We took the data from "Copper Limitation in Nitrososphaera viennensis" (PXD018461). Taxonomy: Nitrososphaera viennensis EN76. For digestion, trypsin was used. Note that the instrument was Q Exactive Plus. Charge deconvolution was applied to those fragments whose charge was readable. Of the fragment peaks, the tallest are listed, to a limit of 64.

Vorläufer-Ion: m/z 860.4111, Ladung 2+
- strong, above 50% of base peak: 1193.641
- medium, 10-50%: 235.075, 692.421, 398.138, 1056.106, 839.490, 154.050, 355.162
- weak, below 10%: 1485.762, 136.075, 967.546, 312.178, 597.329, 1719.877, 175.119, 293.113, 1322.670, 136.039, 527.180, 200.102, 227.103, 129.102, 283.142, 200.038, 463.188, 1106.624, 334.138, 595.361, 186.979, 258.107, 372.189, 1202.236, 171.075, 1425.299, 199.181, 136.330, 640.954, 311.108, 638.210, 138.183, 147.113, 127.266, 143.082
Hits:
1. SM(ox)YEPEQFPGLIHR (confidence 99%)
Mods: oxidation on M2 | Calculated monoisotopic mass: 1718.8086 Da | Precursor mass error: -0.6 ppm | Explained intensity: 76% | Backbone bonds with an ion: 9 of 13 | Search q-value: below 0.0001 | Protein: TATA-box-binding protein (tbp, A0A060HKL2) | Location: 140-153 | Precursor neutral mass: 1718.808 Da | Residues whose order the peaks leave open: S1-M2, P5-E6, G10-I12
Peak annotations: 136.075 imm Y, 171.075 b2-CH4SO, 175.119 y1, 227.103 internal-EP, 235.075 b2, 258.107 internal-EQ, 293.113 internal-YE, 311.108 internal-M(ox)Y, 312.178 y2, 334.138 b3-CH4SO, 355.162 internal-PEQ, 398.138 b3, 527.180 b4, 595.361 y5, 597.329 y10^2, 692.421 y6, 839.490 y7, 967.546 y8, 1193.641 y10